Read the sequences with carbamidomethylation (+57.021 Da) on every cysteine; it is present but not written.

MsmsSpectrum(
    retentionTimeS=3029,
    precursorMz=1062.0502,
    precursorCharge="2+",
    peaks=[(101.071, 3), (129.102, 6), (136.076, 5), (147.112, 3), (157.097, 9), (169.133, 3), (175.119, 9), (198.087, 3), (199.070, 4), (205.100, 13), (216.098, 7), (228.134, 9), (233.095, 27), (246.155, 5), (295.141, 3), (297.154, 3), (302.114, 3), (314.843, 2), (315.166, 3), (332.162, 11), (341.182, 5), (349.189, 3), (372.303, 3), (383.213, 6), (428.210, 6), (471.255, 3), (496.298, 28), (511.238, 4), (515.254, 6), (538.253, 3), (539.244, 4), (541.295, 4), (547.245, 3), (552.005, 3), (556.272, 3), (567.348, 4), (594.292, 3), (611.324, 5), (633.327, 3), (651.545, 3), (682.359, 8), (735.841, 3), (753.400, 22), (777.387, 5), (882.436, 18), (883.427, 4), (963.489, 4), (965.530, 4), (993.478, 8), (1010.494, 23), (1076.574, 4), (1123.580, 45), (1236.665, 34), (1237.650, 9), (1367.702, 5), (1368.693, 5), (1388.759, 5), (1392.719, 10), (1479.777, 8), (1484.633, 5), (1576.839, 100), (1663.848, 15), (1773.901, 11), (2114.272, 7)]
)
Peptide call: TMVQSPSGVILQEAADIHAR, confident, 99%
Mods: none
Mass error: +0.8 ppm
Intensity explained: 74%
Cleavages seen: 15 of 19
From protein: Desmoplakin (Dsp, E9Q557)
Residues: 995-1014
Taxon: Mus musculus
Observed mass: 2122.086 Da
Order taken from the database: T1-M2, Q4-S5, S7-V9
Peaks accounted for: immonium Q (101.071), int(GV-CO) (129.102), int(GV) (157.097), y1 (175.119), int(QS-H2O) (198.087), a2 (205.100), int(QS) (216.098), int(VQ) (228.134), b2 (233.095), y2 (246.155), int(VQS-H2O) (297.154), int(VQS) (315.166), b3 (332.162), int(PSGV) (341.182), y3 (383.213), y4 (496.298), b5 (547.245), int(PSGVIL) (567.348), y5-NH3 (594.292), y5 (611.324), y6 (682.359), y7 (753.400), y8 (882.436), y9-NH3 (993.478), y9 (1010.494), y10 (1123.580), y11 (1236.665), y14 (1479.777), y15 (1576.839), y17-H2O (1773.901)

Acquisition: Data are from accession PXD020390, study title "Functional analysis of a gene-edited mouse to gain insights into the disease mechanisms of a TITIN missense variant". The biological material was derived from Mus musculus. Conditions of this sample: material: heart. Proteins were digested with trypsin. The instrument in this experiment was Q Exactive.